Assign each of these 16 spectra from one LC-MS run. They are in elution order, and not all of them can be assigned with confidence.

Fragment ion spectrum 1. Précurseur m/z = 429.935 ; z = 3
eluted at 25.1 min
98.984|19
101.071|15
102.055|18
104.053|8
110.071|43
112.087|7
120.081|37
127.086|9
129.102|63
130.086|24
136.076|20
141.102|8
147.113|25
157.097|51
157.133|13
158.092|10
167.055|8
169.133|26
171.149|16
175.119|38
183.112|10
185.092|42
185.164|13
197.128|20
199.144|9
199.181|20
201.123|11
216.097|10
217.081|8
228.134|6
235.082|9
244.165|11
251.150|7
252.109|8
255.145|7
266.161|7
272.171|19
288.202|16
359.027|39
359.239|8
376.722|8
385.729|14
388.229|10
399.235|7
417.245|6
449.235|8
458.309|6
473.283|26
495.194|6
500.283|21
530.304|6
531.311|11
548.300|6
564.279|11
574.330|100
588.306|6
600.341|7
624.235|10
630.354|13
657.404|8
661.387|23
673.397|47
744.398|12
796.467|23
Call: LIHKPVSLQPR [firm]
Ions assigned: 110.07 [H immonium], 175.12 [y1], 796.47 [y7], 199.18 [a2], 272.17 [y2], 101.07 [Q immonium], 531.31 [y9^2], 158.09 [y1-NH3], 600.34 [y5], 112.09 [R-NH3 immonium], 255.15 [y2-NH3]

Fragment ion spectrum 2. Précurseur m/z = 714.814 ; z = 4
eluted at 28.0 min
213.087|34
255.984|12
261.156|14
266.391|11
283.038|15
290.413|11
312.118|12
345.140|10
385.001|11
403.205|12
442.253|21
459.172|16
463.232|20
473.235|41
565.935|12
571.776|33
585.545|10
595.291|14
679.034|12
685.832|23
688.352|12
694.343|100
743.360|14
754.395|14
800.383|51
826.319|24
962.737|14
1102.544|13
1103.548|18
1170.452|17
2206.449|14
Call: APDGGPDTDATGDSPDPTSPNHTLHNNR [good]
Ions assigned: 694.34 [y12^2], 800.38 [y14^2], 213.09 [int. PD], 826.32 [b9], 685.83 [y12-NH3^2], 463.23 [y12^3], 1170.45 [b13], 754.40 [y6], 595.29 [y10^2], 1102.54 [y9], 403.21 [y3], 345.14 [int. DATG]

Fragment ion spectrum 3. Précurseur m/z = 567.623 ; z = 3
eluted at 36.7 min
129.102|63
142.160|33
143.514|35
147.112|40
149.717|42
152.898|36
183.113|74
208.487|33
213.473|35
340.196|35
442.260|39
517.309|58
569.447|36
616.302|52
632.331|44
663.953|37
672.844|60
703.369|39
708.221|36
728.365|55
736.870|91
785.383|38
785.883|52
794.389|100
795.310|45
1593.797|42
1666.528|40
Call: IDQLERENADLQTR [firm]
Ions assigned: 794.39 [y13^2], 736.87 [y12^2], 672.84 [y11^2], 517.31 [y4], 728.37 [y12-NH3^2], 616.30 [y10^2], 785.88 [y13-NH3^2], 632.33 [y5], 703.37 [y6], 785.38 [y13-H2O^2]

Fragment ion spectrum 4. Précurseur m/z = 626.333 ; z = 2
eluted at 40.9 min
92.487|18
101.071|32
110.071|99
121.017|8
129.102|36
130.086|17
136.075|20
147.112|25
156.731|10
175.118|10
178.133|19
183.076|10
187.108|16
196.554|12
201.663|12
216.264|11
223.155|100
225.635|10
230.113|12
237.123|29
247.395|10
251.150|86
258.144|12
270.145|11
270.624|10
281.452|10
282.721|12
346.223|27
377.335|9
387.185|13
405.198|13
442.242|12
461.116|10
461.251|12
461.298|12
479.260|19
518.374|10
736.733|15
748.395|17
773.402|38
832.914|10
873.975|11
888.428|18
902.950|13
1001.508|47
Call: HLIDPTAVEEK [firm]
Ions assigned: 223.16 [a2], 110.07 [H immonium], 251.15 [b2], 1001.51 [y9], 773.40 [y7], 129.10 [y1-H2O], 346.22 [b3-H2O], 147.11 [y1], 479.26 [b4], 888.43 [y8], 130.09 [y1-NH3], 748.40 [b7], 387.19 [y3-H2O], 405.20 [y3], 258.14 [y2-H2O], 461.25 [b4-H2O], 270.15 [int. PTA]

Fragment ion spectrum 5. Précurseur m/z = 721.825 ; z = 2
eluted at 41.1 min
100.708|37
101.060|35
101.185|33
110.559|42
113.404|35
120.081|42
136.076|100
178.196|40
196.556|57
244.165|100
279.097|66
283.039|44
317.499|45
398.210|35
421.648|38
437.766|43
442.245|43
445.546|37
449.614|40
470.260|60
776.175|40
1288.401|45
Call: YDVSSSGGGYPEPK [tentative]
Ions assigned: 136.08 [Y immonium], 244.17 [y2], 279.10 [b2], 470.26 [y4]

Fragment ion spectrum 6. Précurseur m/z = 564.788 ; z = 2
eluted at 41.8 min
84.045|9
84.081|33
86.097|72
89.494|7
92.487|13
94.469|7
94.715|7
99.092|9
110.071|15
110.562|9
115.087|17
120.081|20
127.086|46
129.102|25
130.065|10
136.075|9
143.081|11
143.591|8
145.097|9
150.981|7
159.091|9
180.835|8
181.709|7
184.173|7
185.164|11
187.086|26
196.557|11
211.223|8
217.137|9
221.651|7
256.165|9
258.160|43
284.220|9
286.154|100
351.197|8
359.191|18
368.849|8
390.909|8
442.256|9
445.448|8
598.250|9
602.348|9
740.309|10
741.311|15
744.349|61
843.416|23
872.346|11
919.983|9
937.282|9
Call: VWVPNSSPDK [good]
Ions assigned: 286.15 [b2], 744.35 [y7], 258.16 [a2], 84.08 [K-NH3 immonium], 129.10 [y1-H2O], 843.42 [y8], 359.19 [y3], 159.09 [W immonium], 598.25 [int. PNSSPD]

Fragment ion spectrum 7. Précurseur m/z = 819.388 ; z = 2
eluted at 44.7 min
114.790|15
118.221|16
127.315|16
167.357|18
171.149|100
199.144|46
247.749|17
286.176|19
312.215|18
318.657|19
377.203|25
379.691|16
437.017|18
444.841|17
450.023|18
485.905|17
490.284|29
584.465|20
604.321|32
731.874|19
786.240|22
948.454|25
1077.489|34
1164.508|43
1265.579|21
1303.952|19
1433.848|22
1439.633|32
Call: VVSSTSEEEEALTEK [firm]
Ions assigned: 171.15 [a2], 199.14 [b2], 1164.51 [y10], 1077.49 [y9], 1439.63 [y13], 490.28 [y4], 948.45 [y8], 377.20 [y3], 1265.58 [y11], 286.18 [b3]

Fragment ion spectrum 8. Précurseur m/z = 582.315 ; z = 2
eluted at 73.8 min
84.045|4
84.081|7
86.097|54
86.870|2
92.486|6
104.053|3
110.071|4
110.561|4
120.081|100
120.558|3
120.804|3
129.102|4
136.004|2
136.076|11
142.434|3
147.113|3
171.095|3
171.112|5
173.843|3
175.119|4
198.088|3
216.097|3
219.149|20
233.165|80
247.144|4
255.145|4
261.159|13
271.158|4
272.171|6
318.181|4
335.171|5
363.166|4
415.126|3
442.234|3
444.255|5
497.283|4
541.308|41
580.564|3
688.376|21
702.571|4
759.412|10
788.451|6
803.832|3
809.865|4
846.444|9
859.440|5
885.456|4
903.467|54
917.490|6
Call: FIGSAFPATPR [firm]
Ions assigned: 120.08 [F immonium], 233.17 [a2], 903.47 [y9], 86.10 [L/I immonium], 541.31 [y5], 688.38 [y6], 261.16 [b2], 759.41 [y7], 846.44 [y8], 272.17 [y2], 444.26 [y4], 171.11 [int. IG], 271.16 [y5^2], 175.12 [y1], 885.46 [y9-H2O], 363.17 [int. GSAF], 318.18 [b3], 255.15 [y2-NH3], 198.09 [int. GSA-H2O], 216.10 [int. GSA]

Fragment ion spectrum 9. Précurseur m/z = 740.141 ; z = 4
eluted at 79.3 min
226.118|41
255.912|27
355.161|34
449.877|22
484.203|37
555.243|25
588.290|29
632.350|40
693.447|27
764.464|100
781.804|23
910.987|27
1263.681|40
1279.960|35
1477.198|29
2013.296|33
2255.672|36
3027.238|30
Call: AVAEPQEEAIVSEEIVPHHQPPPQVVK [tentative]
Ions assigned: 764.46 [y7], 632.35 [y11^2], 1263.68 [y11], 484.20 [int. EPQE], 355.16 [int. EPQ], 910.99 [y16^2], 555.24 [int. PQEEA]

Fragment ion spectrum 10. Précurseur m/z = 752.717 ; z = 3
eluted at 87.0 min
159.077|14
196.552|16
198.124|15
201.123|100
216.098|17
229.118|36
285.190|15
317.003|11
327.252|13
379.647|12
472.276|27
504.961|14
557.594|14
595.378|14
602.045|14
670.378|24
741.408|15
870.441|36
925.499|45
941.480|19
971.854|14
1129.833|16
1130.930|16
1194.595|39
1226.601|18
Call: DIIDTQTFKPGDPSAPTPIDK [good]
Ions assigned: 201.12 [a2], 925.50 [y9], 1194.60 [y12], 229.12 [b2], 472.28 [y4], 670.38 [y6], 741.41 [y7], 159.08 [int. SA]

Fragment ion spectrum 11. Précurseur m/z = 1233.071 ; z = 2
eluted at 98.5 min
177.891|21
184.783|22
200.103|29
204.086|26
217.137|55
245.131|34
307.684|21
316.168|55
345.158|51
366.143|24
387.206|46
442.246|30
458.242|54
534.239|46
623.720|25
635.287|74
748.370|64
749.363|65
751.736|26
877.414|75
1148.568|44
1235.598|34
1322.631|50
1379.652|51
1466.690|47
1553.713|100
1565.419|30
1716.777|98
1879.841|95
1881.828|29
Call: MIAAAQYYSSGSSTAVELTEEEK [firm]
Ions assigned: 1553.71 [y15], 1716.78 [y16], 1879.84 [y17], 877.41 [y7], 635.29 [y5], 749.36 [b7], 748.37 [y6], 217.14 [a2], 316.17 [b3], 458.24 [b5], 1379.65 [y13], 1322.63 [y12], 1466.69 [y14], 534.24 [y4], 387.21 [b4], 1148.57 [y10], 1235.60 [y11], 245.13 [b2], 200.10 [int. AQ]

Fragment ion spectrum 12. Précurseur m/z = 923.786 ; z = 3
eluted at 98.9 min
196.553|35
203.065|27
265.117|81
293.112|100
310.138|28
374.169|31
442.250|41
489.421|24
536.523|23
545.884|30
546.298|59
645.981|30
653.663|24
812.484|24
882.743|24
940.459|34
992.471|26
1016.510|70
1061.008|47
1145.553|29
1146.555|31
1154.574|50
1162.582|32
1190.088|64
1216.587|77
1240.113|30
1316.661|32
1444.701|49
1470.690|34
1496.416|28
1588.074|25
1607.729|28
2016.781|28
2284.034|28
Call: EYVAGLQEGLQHEVAEGGENLSVGQR [good]
Ions assigned: 293.11 [b2], 265.12 [a2], 1216.59 [y12], 1016.51 [y10], 546.30 [y5], 1444.70 [y14], 940.46 [y18^2], 1146.56 [y11+i], 374.17 [b3-H2O], 1145.55 [y11]

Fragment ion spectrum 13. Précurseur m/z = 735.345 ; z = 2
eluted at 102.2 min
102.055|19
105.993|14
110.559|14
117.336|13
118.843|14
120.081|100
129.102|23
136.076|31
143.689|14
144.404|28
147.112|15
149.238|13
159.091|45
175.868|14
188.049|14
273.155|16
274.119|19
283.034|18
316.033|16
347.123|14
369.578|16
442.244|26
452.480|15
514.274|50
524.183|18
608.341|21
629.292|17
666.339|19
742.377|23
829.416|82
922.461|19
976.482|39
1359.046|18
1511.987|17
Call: YGSWFSLDQNPR [good]
Ions assigned: 120.08 [F immonium], 829.42 [y7], 514.27 [y4], 159.09 [W immonium], 976.48 [y8], 136.08 [Y immonium], 742.38 [y6], 274.12 [int. SW], 629.29 [y5]

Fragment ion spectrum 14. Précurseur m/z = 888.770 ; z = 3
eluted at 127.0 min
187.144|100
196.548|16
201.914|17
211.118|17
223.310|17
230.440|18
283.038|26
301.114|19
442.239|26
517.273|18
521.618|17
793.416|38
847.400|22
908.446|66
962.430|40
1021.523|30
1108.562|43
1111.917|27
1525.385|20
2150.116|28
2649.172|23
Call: TITNFASAHDVDGNLSIDYLLNDR [tentative]
Ions assigned: 187.14 [a2], 908.45 [y7], 1108.56 [y9], 793.42 [y6], 1021.52 [y8], 517.27 [y4]

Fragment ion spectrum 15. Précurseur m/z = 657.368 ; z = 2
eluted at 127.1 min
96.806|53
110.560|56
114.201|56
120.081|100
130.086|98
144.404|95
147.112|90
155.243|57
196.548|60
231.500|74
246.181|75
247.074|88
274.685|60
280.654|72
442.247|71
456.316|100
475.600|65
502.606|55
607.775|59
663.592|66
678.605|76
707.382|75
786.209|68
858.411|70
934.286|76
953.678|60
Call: DMLTHFLPLVK [good]
Ions assigned: 120.08 [F immonium], 456.32 [y4], 130.09 [y1-NH3], 147.11 [y1], 247.07 [b2], 246.18 [y2], 858.41 [b7]

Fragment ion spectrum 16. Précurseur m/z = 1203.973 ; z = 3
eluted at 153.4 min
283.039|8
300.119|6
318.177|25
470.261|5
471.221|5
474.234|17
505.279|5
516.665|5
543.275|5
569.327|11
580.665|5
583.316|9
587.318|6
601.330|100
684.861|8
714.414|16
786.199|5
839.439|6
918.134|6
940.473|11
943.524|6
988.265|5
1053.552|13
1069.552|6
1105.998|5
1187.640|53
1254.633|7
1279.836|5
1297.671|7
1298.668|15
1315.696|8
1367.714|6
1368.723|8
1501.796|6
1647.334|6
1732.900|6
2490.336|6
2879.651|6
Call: VLEQVQDQLSNLLDVALTESVQPFTQIPSVNGK [good]
Ions assigned: 601.33 [y6], 1187.64 [y11], 318.18 [y3], 474.23 [int. QPFT], 714.41 [y7], 1298.67 [y12-NH3], 1053.55 [b9], 569.33 [b5], 940.47 [b8], 583.32 [y6-H2O], 1315.70 [y12], 1368.72 [b12+i], 1254.63 [b11], 1501.80 [y14], 587.32 [int. PFTQI], 1367.71 [b12], 943.52 [y9], 470.26 [b4], 471.22 [int. QVQD]

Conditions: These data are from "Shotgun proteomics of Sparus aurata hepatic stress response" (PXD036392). Species of origin: Sparus aurata. Sample conditions: material: liver; trial: overcrowding; time: 54 days. Protease for the digest: trypsin. The data come from Q Exactive.